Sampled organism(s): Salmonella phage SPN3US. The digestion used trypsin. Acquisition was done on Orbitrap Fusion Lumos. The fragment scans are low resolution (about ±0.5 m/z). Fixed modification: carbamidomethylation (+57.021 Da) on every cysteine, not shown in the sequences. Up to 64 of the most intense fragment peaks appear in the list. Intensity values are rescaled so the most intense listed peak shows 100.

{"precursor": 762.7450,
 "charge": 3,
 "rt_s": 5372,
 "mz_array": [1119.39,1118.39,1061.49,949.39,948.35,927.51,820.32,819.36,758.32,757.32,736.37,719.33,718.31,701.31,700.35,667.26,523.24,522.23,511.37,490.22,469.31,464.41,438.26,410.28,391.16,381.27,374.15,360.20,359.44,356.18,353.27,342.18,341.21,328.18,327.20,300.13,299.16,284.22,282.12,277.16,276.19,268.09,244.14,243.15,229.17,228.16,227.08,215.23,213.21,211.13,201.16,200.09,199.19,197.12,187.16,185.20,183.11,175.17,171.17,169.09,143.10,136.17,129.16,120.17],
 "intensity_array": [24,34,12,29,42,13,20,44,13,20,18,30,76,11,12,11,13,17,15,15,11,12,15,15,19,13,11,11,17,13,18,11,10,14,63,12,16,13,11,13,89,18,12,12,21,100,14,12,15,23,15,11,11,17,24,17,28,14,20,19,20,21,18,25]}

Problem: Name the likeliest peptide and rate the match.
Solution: VQVYPIGIGLQGLETPVMDTR
Assignment confidence: 99%

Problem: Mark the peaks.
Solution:
228.16 b2
276.19 y2
718.31 y6
327.20 b3
819.36 y7
948.35 y8
1118.39 y10
719.33 y6 M+1
949.39 y8 M+1
1119.39 y10 M+1
211.13 b2-NH3
136.17 imm Y
820.32 y7 M+1
757.32 b7
391.16 y3
522.23 y4
299.16 a3
410.28 y7++
490.22 b4
175.17 y1
927.51 b9
700.35 b6 or y6-H2O
1061.49 y9
374.15 y3-NH3

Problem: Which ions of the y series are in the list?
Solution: y1, y2, y3, y4, y6, y7, y8, y9 and y10.

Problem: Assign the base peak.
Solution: m/z: 228.16 | Ion: b2 | Description: the first 2 residues (VQ), charge 1+

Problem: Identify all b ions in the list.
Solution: b2, b3, b4, b7 and b9.